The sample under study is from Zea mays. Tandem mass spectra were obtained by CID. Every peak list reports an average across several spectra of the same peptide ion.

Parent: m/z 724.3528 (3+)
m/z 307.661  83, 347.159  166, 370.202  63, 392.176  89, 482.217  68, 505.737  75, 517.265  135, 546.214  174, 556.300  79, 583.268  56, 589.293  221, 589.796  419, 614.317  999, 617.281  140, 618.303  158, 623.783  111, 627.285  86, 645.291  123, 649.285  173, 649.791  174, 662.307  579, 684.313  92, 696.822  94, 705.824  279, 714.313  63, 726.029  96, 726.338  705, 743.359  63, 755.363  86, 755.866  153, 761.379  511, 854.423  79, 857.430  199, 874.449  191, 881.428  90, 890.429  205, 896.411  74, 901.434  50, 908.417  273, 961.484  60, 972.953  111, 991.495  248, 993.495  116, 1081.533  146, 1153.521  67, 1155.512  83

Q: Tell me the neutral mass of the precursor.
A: Result 2170.037 Da; calc: (m/z − 1.00728) × 3.

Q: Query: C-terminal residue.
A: Residue: arginine (R).

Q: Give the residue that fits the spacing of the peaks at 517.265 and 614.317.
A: The peaks are 97.052 apart, matching proline (P) with residue mass 97.053.

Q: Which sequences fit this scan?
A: DLYGNVVLSGGSTM(ox)FPGIGDR
Match confidence: 99%

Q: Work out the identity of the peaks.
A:
347.159  y3
517.265  y5
614.317  y6
307.661  y6++
908.417  y8
1153.521  y11
649.285  y13++
705.824  y14++
755.363  y15++
890.429  y18++
392.176  b3
662.307  b6
761.379  b7
874.449  b8
961.484  b9
617.281  y13-CH4SO++
696.822  y14-H2O++
881.428  y18-H2O++
546.214  b5-NH3
743.359  b7-H2O
857.430  b8-NH3
370.202  internal GNVV
649.791  y13++ M+1
755.866  y15++ M+1

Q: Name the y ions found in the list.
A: y3, y5, y6, y8, y11, y13, y14, y15 and y18.

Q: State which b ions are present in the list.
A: b3, b6, b7, b8 and b9.

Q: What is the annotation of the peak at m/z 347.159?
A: m/z 347.159: y3, the last 3 residues (GDR), charge 1+.

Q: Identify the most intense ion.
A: At m/z 614.317 the ion is y6, which denotes the last 6 residues (PGIGDR), charge 1+.